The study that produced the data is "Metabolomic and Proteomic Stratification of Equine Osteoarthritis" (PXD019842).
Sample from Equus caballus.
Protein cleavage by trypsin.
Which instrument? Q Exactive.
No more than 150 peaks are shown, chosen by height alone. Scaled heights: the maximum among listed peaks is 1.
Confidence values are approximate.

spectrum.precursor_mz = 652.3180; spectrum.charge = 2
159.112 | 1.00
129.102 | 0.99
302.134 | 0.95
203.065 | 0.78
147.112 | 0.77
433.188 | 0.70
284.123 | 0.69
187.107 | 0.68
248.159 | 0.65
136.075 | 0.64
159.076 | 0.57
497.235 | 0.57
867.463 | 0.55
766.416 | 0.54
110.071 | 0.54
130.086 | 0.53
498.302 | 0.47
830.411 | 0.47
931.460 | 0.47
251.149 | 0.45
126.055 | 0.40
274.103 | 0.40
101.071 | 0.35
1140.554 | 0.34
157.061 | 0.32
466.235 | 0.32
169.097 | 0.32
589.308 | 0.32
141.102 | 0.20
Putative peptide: VSDATGQM[+15.9949]HLTK
Estimated confidence: 0.99
Chemical formula: C53H90N16O20S | Monoisotopic mass: 1302.6238 Da | Error: -1.8 ppm | Share of listed intensity explained: 80% | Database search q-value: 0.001 | Order not shown by the fragments: V1-S2, G6-M8, H9-L10
Peak assignments: 147.112 = y1, 248.159 = y2, 498.302 = y4, 830.411 = y7, 931.460 = y8, 466.235 = y8^2, 187.107 = b2, 302.134 = b3, 129.102 = y1-H2O, 130.086 = y1-NH3, 766.416 = y7-CH4SO, 867.463 = y8-CH4SO, 1140.554 = y11-CH4SO, 169.097 = b2-H2O, 284.123 = b3-H2O, 159.112 = a2, 159.076 = internal TG, 203.065 = internal SD, 251.149 = internal HL, 274.103 = internal SDA, 101.071 = imm(Q), 110.071 = imm(H)